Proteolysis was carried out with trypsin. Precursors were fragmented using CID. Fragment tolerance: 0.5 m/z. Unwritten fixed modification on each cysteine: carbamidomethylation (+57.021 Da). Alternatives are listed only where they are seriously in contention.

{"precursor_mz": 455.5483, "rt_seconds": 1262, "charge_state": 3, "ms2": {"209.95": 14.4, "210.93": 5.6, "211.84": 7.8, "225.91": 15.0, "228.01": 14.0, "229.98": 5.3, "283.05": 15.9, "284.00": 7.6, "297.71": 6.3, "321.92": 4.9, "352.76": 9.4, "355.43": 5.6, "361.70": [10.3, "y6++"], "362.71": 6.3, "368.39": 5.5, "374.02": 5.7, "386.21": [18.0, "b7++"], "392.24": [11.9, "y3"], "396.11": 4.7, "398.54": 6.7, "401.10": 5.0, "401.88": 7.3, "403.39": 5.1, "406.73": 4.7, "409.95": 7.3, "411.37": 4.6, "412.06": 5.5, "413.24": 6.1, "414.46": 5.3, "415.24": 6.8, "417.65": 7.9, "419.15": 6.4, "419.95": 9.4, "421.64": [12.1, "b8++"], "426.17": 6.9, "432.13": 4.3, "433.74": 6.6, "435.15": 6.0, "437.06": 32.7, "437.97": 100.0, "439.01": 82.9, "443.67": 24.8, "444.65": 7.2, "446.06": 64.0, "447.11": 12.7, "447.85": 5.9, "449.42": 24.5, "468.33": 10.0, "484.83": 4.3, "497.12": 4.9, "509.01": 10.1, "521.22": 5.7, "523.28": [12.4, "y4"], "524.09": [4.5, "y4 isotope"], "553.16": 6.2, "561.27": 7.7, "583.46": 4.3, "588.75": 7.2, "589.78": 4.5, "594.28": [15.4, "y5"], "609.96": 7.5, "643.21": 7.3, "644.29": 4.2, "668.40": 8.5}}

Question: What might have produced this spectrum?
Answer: KAQDAEQAMMNK
Confidence in the match: near certain, 99%

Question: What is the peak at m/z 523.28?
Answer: The signal at m/z 523.28 corresponds to y4, namely the last 4 residues (MMNK), charge 1+.

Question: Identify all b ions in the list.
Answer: b7 and b8.

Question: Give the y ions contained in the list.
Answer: y3, y4, y5 and y6.